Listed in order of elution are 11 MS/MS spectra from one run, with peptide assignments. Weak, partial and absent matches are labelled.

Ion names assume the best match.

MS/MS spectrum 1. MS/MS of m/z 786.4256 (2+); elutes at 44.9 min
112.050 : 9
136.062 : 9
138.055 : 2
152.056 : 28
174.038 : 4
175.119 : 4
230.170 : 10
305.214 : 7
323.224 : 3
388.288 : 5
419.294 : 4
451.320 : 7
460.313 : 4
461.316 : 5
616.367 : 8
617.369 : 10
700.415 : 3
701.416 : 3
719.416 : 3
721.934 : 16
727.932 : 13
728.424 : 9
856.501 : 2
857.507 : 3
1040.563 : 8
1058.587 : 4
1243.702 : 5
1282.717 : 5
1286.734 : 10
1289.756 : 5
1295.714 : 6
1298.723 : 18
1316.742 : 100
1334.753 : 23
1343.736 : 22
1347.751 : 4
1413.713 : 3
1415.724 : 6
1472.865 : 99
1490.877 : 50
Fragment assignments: 451.320 is y1, 701.416 is y3, 857.507 is y5, 461.316 is b1, 617.369 is b3-H3PO4, 305.214 is whole tag
Leading candidate: [TMTpro]-RSS[Phospho]GVSYK[TMTpro], probability 55%; alternatively [TMTpro]-RS[Phospho]SGVSYK[TMTpro], probability 35%
The peaks do not settle the modification site.

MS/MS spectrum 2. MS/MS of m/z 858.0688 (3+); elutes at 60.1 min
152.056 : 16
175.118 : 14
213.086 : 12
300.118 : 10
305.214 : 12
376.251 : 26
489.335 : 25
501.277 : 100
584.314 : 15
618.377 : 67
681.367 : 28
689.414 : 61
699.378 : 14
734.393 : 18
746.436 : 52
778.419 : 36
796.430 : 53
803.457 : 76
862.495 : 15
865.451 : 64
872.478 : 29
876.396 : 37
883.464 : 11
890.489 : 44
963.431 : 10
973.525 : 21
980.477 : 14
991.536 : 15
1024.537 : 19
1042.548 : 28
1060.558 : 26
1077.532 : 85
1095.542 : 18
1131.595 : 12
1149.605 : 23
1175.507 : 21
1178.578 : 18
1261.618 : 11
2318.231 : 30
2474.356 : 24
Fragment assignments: 175.118 is y1, 501.277 is y4, 876.396 is y7, 963.431 is y8, 1175.507 is y10, 376.251 is b1, 489.335 is b2, 618.377 is b3, 689.414 is b4, 746.436 is b5, 803.457 is b6, 890.489 is b7, 991.536 is b8, 1149.605 is b10, 584.314 is y5-H3PO4, 681.367 is y6-H3PO4, 778.419 is y7-H3PO4, 865.451 is y8-H3PO4, 980.477 is y9-H3PO4, 1077.532 is y10-H3PO4, 1178.578 is y11-H3PO4, 872.478 is b7-H2O, 973.525 is b8-H2O, 1060.558 is b9-H2O, 1131.595 is b10-H2O, 862.495 is a7, 213.086 is internal PD, 300.118 is internal PDS, 305.214 is whole tag
Leading candidate: [TMTpro]-ALEAGGSTSAM[Oxidation]TPDSPPT[Phospho]PTQR, probability 85%; alternatively [TMTpro]-ALEAGGSTSAM[Oxidation]TPDS[Phospho]PPTPTQR, probability 10%
The peaks do not settle the modification site.
Theoretical neutral mass: 2571.1849 Da

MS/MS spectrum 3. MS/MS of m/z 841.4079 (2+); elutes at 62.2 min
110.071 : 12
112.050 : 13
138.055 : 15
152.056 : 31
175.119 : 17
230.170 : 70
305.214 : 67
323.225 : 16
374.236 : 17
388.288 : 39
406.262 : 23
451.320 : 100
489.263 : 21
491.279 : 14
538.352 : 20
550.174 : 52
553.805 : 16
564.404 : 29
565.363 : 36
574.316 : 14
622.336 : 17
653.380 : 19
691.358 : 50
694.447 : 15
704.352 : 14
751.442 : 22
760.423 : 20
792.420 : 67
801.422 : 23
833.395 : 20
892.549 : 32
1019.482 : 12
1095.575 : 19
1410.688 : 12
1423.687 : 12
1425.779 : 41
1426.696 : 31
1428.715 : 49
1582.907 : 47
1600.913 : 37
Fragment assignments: 451.320 is y1, 565.363 is y2, 751.442 is y3, 1095.575 is y6, 489.263 is b2-H3PO4, 704.352 is b4-H3PO4, 833.395 is b5-H3PO4, 1019.482 is b6-H3PO4, 792.420 is precursor-H3PO4 2+, 305.214 is whole tag
Leading candidate: [TMTpro]-S[Phospho]DTNEWNK[TMTpro], probability 99%
Theoretical neutral mass: 1680.8006 Da

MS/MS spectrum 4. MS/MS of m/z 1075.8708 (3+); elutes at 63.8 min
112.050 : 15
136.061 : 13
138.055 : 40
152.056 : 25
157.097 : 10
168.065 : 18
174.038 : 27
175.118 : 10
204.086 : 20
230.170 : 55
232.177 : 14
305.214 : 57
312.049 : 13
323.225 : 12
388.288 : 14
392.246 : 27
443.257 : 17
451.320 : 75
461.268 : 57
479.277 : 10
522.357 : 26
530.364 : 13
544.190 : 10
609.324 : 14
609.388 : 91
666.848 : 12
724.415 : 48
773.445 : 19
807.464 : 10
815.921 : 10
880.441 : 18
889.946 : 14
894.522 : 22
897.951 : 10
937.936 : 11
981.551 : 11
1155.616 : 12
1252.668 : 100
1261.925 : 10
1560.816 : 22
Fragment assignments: 451.320 is y1, 522.357 is y2, 609.388 is y3, 724.415 is y4, 894.522 is y6, 981.551 is y7, 1155.616 is y9, 1252.668 is y10, 392.246 is b1, 609.324 is b5 2+, 937.936 is b11 2+, 461.268 is b2-H3PO4, 1560.816 is b9-H3PO4, 530.364 is internal PK[TMTpro], 544.190 is internal PDDSE, 773.445 is internal PK[TMTpro]EN, 305.214 is whole tag
Leading candidate: [TMTpro]-SS[Phospho]PK[TMTpro]ENPDDSEVPSSSGIDSAK[TMTpro], probability 95%
Theoretical neutral mass: 3224.5907 Da
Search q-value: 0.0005

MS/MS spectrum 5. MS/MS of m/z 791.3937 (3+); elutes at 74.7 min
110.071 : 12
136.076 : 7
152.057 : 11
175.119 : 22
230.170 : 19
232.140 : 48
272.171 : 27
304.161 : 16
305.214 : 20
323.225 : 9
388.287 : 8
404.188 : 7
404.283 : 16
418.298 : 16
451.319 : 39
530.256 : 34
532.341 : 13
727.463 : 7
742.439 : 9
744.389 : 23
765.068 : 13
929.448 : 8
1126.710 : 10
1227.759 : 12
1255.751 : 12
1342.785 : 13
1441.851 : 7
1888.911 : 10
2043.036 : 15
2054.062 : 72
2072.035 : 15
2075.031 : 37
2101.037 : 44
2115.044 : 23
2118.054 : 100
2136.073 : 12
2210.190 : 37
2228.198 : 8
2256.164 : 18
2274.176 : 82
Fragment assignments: 175.119 is y1, 304.161 is y2, 530.256 is y4, 1126.710 is b4, 1255.751 is b5, 1342.785 is b6, 1441.851 is b7, 1227.759 is a5, 305.214 is whole tag
Leading candidate: [TMTpro]-K[TMTpro]FLEESVSM[Oxidation]S[Phospho]PEER, probability 70%; alternatively [TMTpro]-K[TMTpro]FLEESVS[Phospho]M[Oxidation]SPEER, probability 20%
The peaks do not settle the modification site.

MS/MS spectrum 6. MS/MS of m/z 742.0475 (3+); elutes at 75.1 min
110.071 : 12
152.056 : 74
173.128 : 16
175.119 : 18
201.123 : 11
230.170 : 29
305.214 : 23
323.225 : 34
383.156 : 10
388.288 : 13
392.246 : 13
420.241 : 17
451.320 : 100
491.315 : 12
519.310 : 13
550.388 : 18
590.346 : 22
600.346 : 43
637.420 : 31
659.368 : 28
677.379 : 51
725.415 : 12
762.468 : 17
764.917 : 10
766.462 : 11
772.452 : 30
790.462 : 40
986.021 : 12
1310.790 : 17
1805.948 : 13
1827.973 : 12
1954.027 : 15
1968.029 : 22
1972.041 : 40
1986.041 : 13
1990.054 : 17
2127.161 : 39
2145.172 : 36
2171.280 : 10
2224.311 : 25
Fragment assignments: 451.320 is y1, 550.388 is y2, 637.420 is y3, 766.462 is y4, 420.241 is b1, 519.310 is b2, 590.346 is b3, 677.379 is b4, 790.462 is b5, 659.368 is b4-H2O, 772.452 is b5-H2O, 392.246 is a1, 491.315 is a2, 762.468 is a5, 305.214 is whole tag
Leading candidate: [TMTpro]-DVASIPSES[Phospho]STESVK[TMTpro], probability 30%; alternatively [TMTpro]-DVASIPS[Phospho]ESSTESVK[TMTpro], probability 30%; alternatively [TMTpro]-DVASIPSESS[Phospho]TESVK[TMTpro], probability 25%; alternatively [TMTpro]-DVASIPSESST[Phospho]ESVK[TMTpro], probability 15%
The peaks do not settle the modification site.

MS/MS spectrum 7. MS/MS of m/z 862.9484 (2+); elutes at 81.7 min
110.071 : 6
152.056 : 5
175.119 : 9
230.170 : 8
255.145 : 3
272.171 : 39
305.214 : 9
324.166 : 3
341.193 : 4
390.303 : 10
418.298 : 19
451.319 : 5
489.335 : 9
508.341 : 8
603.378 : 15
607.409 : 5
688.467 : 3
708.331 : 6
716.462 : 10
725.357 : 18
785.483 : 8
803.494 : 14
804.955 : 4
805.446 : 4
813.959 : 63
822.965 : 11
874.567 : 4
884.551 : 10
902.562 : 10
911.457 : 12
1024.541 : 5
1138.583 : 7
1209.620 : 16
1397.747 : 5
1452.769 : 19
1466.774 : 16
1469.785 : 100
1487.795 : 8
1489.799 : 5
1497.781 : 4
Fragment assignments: 175.119 is y1, 272.171 is y2, 418.298 is b1, 489.335 is b2, 603.378 is b3, 716.462 is b4, 803.494 is b5, 902.562 is b6, 255.145 is y2-NH3, 341.193 is y3-H3PO4, 725.357 is y7-H3PO4, 911.457 is y9-H3PO4, 1024.541 is y10-H3PO4, 1138.583 is y11-H3PO4, 1209.620 is y12-H3PO4, 785.483 is b5-H2O, 884.551 is b6-H2O, 390.303 is a1, 688.467 is a4, 874.567 is a6, 813.959 is precursor-H3PO4 2+, 305.214 is whole tag
Leading candidate: [TMTpro]-LANISVPASES[Phospho]PR, probability 98%
Theoretical neutral mass: 1723.8831 Da

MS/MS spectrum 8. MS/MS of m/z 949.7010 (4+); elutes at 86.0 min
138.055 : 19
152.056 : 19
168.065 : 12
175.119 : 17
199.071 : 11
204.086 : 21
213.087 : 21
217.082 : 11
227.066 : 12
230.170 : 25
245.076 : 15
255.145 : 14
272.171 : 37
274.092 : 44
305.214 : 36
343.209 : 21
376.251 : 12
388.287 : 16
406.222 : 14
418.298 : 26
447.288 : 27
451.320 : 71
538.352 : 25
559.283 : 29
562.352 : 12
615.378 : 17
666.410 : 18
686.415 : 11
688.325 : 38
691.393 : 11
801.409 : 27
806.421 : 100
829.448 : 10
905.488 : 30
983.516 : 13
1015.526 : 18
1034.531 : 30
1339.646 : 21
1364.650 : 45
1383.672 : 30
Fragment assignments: 451.320 is y1, 538.352 is y2, 666.410 is y3, 829.448 is b5, 1015.526 is b6, 406.222 is b5-H2O 2+, 305.214 is whole tag
Leading candidate: [TMTpro]-GHTQTWPDTSS[Phospho]PEVM[Oxidation]QTQVES[Phospho]PLLQSK[TMTpro], probability 30%; alternatively [TMTpro]-GHTQTWPDTS[Phospho]SPEVM[Oxidation]QTQVES[Phospho]PLLQSK[TMTpro], probability 5%; alternatively [TMTpro]-GHTQTWPDTS[Phospho]S[Phospho]PEVM[Oxidation]QTQVESPLLQSK[TMTpro], probability 5%
The peaks do not settle the modification site.

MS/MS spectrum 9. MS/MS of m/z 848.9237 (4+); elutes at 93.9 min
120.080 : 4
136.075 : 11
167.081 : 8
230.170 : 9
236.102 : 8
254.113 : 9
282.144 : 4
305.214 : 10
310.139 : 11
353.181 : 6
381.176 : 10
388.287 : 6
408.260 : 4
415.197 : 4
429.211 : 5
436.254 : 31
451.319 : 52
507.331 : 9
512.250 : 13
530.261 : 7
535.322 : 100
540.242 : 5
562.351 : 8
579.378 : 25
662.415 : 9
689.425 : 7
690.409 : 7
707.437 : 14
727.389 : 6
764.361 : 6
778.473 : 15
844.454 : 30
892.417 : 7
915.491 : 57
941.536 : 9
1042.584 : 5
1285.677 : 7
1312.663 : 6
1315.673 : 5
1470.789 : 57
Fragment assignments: 451.319 is y1, 579.378 is y2, 707.437 is y3, 778.473 is y4, 941.536 is y5, 1042.584 is y6, 1470.789 is y10, 436.254 is b1, 535.322 is b2, 844.454 is b5, 915.491 is b6, 1285.677 is b10, 562.351 is y2-NH3, 689.425 is y3-H2O, 690.409 is y3-NH3, 727.389 is y10-NH3 2+, 408.260 is a1, 507.331 is a2, 282.144 is internal PPS, 310.139 is internal PPD, 381.176 is internal PPDA, 429.211 is internal PPSF, 530.261 is internal PPSFT, 120.080 is immonium F, 136.075 is immonium Y, 305.214 is whole tag
Leading candidate: [TMTpro]-MVPPDAPSSVSTGS[Phospho]PQPPSFTYAQQK[TMTpro], probability 60%; alternatively [TMTpro]-MVPPDAPSSVS[Phospho]TGSPQPPSFTYAQQK[TMTpro], probability 15%; alternatively [TMTpro]-MVPPDAPSSVST[Phospho]GSPQPPSFTYAQQK[TMTpro], probability 5%
The peaks do not settle the modification site.

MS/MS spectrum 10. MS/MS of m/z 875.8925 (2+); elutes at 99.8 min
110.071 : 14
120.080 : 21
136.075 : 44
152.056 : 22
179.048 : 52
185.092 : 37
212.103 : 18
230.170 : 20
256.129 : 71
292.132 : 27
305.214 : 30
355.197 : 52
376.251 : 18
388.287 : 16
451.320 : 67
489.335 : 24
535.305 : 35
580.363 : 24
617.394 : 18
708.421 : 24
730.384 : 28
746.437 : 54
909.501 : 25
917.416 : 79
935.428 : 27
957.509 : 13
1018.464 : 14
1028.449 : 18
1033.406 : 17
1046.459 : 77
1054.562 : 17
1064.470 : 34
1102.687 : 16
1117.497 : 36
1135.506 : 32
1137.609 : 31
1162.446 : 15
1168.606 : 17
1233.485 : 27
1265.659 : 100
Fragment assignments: 179.048 is y1, 292.132 is y2, 535.305 is b2, 1033.406 is b6, 1162.446 is b7, 1233.485 is b8, 935.428 is b6-H3PO4, 1064.470 is b7-H3PO4, 1135.506 is b8-H3PO4, 305.214 is whole tag
Leading candidate: [TMTpro]-TETS[Phospho]DDEALLLC[Carbamidomethyl], probability 80%; alternatively [TMTpro]-TET[Phospho]SDDEALLLC[Carbamidomethyl], probability 20%
The peaks do not settle the modification site.

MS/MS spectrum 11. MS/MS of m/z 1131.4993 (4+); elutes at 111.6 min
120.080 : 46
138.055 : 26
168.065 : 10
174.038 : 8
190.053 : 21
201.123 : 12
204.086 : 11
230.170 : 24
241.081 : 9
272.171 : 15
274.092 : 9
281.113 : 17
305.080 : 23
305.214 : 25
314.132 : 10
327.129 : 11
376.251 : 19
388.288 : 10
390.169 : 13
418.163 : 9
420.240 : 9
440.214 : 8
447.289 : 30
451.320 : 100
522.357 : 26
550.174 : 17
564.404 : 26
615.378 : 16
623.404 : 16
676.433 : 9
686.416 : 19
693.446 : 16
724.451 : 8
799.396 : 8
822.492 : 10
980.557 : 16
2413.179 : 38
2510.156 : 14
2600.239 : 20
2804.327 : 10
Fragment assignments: 451.320 is y1, 564.404 is y2, 693.446 is y3, 822.492 is y4, 980.557 is y6, 190.053 is b1, 305.080 is b2, 418.163 is b3, 241.081 is b2-CH4SO, 390.169 is a3, 314.132 is internal PTD, 327.129 is internal PDN, 440.214 is internal PDNL, 120.080 is immonium F, 305.214 is whole tag
Leading candidate: [Acetyl]-M[Oxidation]DIENEQT[Phospho]LNVNPTDPDNLSDSLFSGDEENAGTEEIK[TMTpro], probability 15%; alternatively [Acetyl]-M[Oxidation]DIENEQTLNVNPTDPDNLS[Phospho]DSLFSGDEENAGTEEIK[TMTpro], probability 15%; alternatively [Acetyl]-M[Oxidation]DIENEQTLNVNPTDPDNLSDS[Phospho]LFSGDEENAGTEEIK[TMTpro], probability 15%; alternatively [Acetyl]-M[Oxidation]DIENEQTLNVNPTDPDNLSDSLFS[Phospho]GDEENAGTEEIK[TMTpro], probability 10%
The peaks do not settle the modification site.

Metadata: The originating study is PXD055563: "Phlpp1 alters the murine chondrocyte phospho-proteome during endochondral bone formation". This sample is of Mus musculus origin. Enzyme used for proteolysis: trypsin. MS/MS acquired on Orbitrap Fusion Lumos.